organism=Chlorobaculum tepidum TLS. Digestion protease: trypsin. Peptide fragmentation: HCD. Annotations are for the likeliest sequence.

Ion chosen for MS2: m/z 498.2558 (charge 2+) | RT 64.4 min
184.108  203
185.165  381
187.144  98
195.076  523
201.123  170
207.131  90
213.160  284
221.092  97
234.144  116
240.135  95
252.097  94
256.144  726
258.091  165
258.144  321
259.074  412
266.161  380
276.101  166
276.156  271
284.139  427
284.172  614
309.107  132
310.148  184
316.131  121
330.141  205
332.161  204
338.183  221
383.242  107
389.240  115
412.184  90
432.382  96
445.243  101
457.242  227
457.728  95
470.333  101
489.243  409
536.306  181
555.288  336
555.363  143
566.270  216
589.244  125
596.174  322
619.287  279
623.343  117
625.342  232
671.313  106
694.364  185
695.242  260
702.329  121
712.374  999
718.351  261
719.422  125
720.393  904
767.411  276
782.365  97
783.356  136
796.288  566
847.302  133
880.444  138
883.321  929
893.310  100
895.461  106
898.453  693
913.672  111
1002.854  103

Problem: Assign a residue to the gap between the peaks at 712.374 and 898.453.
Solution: The spacing of 186.079 matches tryptophan (W), whose residue mass is 186.079.

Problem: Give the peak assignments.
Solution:
a2	256.144
y2-H2O	266.161
b2	284.139
y2	284.172
internal-SGNA	330.141
y3	383.242
y6	625.342
y7-H2O	694.364
y7	712.374
y8-H2O	880.444
y8	898.453

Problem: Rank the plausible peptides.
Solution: PWSGNAVHK [confident]

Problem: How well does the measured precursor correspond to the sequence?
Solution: Calc. m/z 498.2565, error -1.4 ppm.